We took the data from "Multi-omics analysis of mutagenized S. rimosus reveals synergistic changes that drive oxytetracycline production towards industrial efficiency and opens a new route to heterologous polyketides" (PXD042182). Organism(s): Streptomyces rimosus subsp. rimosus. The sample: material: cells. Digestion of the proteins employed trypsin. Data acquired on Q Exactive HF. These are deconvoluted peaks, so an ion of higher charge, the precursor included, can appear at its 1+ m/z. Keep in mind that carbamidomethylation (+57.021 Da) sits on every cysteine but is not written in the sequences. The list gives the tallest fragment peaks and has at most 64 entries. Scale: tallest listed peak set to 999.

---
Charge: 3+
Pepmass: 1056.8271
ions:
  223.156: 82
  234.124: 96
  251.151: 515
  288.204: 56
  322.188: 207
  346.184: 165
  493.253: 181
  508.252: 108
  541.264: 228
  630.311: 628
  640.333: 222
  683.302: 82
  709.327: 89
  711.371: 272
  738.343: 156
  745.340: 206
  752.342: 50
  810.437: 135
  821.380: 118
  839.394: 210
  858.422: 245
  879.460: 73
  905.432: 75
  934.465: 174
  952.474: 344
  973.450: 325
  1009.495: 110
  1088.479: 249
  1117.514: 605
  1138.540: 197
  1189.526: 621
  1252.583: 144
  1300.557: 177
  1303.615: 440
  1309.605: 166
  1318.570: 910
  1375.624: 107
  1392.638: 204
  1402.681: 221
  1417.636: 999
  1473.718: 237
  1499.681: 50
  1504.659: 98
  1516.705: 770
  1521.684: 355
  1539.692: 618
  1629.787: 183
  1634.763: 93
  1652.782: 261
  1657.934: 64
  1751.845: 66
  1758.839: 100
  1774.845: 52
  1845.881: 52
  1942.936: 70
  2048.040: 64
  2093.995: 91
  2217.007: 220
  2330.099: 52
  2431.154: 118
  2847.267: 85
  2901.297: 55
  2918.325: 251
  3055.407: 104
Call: LHAGETETIGENGTEIVVETDDIDHFGNR
Match probability: 99%
Close rivals: n/a
Mods: none
Chemical formula: C133H206N38O52
Theoretical neutral mass: 3167.4643 Da
Precursor error: -1.5 ppm
Intensity explained: 76%
Bond coverage: 24 of 28
From protein: DNA-directed RNA polymerase subunit beta (rpoB, A0ABY3Z409)
Protein positions: 334-362
Residues whose order the peaks leave open: G4-E5, T6-E7, G27-R29
Annotation: 223.16 a2 | 251.15 b2 | 322.19 b3 | 346.18 y3 | 493.25 y4 | 508.25 b5 | 630.31 y5 | 709.33 y12^2 | 738.34 b7 | 745.34 y6 | 821.38 b8-H2O | 839.39 b8 | 858.42 y7 | 934.47 b9-H2O | 952.47 b9 | 973.45 y8 | 1009.50 b10 | 1088.48 y9 | 1138.54 b11 | 1189.53 y10 | 1252.58 b12 | 1300.56 y11-H2O | 1309.61 b13 | 1318.57 y11 | 1392.64 b14-H2O | 1417.64 y12 | 1499.68 y13-NH3 | 1516.71 y13 | 1521.68 b15-H2O | 1539.69 b15 | 1629.79 y14 | 1634.76 b16-H2O | 1652.78 b16 | 1751.85 b17 | 1758.84 y15 | 2217.01 y20 | 2330.10 y21 | 2431.15 y22 | 2901.30 y27-NH3 | 2918.33 y27 | 3055.41 y28